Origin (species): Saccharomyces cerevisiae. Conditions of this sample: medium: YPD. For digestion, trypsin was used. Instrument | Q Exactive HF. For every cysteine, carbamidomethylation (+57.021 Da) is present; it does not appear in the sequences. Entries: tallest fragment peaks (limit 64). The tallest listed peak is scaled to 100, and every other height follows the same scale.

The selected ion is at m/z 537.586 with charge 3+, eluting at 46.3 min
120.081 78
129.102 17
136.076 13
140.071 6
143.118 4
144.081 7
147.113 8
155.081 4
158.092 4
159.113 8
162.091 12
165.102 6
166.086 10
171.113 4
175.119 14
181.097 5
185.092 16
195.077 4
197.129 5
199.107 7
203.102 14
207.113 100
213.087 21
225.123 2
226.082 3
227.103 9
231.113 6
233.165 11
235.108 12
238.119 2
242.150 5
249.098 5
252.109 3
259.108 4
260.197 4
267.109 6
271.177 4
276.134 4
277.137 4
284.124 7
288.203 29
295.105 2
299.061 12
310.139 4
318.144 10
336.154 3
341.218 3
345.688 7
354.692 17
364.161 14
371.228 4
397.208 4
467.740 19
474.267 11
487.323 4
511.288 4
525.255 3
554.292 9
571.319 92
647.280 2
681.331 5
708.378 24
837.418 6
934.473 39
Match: SFTEPDPEHPGELR (prob. 0.99)
Molecular formula: C70H103N19O25; Calculated mass: 1609.7372 Da; Explained intensity: 74%; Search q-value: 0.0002; Protein match: Family of serine hydrolases 1 (FSH1, P38777); Residues: 143-156; Protein's organism: Saccharomyces cerevisiae; Observed mass: 1609.736 Da; Specificity: one end was not made by the enzyme
Ion assignments: 207.113 = a2, 571.319 = y5, 120.081 = Imm-F, 934.473 = y8, 288.203 = y2, 708.378 = y6, 213.087 = int(PD), 467.740 = y8++, 354.692 = y6++, 185.092 = int(PD-CO), 364.161 = int(PEH), 175.119 = y1, 235.108 = b2, 474.267 = y4, 318.144 = b3-H2O, 227.103 = int(EP), 554.292 = y5-NH3, 199.107 = int(EP-CO), 345.688 = y6-H2O++, 284.124 = int(PGE), 267.109 = int(EH), 837.418 = y7, 249.098 = int(EH-H2O), 158.092 = y1-NH3, 397.208 = int(PGEL), 310.139 = int(PDP), 155.081 = int(PG), 271.177 = y2-NH3, 525.255 = y9++, 336.154 = b3, 647.280 = int(PEHPGE)